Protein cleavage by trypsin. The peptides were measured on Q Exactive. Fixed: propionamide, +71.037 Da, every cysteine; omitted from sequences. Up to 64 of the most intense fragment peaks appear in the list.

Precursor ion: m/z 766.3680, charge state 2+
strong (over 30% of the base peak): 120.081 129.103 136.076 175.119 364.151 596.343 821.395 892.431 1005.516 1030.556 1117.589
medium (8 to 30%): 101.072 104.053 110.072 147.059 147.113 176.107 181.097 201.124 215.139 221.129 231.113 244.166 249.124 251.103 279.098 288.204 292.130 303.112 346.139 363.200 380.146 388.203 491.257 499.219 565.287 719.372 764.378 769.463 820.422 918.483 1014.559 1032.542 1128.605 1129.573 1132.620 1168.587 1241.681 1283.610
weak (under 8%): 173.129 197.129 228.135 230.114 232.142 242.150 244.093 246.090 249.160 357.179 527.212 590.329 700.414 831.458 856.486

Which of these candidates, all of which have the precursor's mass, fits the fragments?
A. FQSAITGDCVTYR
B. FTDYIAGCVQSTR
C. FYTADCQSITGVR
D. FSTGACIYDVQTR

B, FTDYIAGCVQSTR. Matching b and y ions: 1 for A, 13 for B, 1 for C and 1 for D.

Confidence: secure, 99%
Interpreted peaks: immonium Q 101.072; immonium F 120.081; immonium Y 136.076; y(1) 175.119; a(2) 221.129; internal-VQ 228.135; b(2)-H2O 231.113; internal-IAG 242.150; b(2) 249.124; internal-DY-CO 251.103; internal-DY 279.098; internal-AGC 303.112; b(3)-H2O 346.139; y(3) 363.200; b(3) 364.151; internal-TDY 380.146; y(4) 491.257; a(4) 499.219; b(4) 527.212; y(5) 590.329; y(6) 764.378; y(7) 821.395; y(8) 892.431; y(9) 1005.516; y(10) 1168.587; y(11) 1283.610
Likely also present: YQLNGTSPVLVEGR (2+, m/z 766.90): y(2) 232.142; b(2) 292.130; y(7) 769.463; y(8) 856.486; y(10) 1014.559; y(11) 1128.605; y(12) 1241.681